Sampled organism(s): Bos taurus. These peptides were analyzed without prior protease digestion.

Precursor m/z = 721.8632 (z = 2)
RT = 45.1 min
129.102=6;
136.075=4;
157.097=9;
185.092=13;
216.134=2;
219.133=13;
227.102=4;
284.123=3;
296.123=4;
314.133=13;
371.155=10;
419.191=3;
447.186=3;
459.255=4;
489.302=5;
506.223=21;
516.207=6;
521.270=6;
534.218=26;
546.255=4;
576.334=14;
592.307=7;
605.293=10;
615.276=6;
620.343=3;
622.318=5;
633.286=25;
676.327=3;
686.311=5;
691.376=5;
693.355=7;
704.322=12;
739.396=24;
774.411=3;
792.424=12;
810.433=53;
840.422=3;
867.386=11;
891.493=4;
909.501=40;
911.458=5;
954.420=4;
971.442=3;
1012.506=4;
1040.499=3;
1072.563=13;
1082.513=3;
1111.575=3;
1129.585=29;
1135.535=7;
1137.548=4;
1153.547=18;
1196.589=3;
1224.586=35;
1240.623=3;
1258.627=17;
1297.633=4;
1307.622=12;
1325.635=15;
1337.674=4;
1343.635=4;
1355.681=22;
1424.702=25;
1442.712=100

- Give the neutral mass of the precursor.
  1441.712 Da, which is the difference m/z − 1.00728 multiplied by 2.

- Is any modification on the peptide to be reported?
  Negative.

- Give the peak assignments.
  Imm-Y at 136.075, a2 at 157.097, b2 at 185.092, int(SK) at 216.134, y2 at 219.133, int(PE) at 227.102, int(PEG) at 284.123, b3-H2O at 296.123, b3 at 314.133, b4 at 371.155, int(PEGY) at 447.186, y5 at 489.302, a5 at 506.223, b5-H2O at 516.207, b5 at 534.218, int(PEGYV) at 546.255, y6 at 576.334, a6 at 605.293, b6-H2O at 615.276, b6 at 633.286, a7 at 676.327, b7-H2O at 686.311, b7 at 704.322, y7 at 739.396, y8-H2O at 792.424, y8 at 810.433, b8 at 867.386, y9-H2O at 891.493, y9 at 909.501, b9 at 954.420, y10 at 1072.563, b10 at 1082.513, y11-H2O at 1111.575, y11 at 1129.585, b11-H2O at 1135.535, b11 at 1153.547, a12 at 1196.589, b12 at 1224.586, y12-H2O at 1240.623, y12 at 1258.627, a13 at 1297.633, b13-H2O at 1307.622, b13 at 1325.635, y13-H2O at 1337.674, y13 at 1355.681, parent at 1442.712

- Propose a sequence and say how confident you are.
  SPEGYVAYSKAATV - 0.99

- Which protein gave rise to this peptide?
  Transferrin receptor protein 1 (TFRC, A0AAA9U1C1), residues 261 to 274.

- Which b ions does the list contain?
  b2, b3, b4, b5, b6, b7, b8, b9, b10, b11, b12 and b13.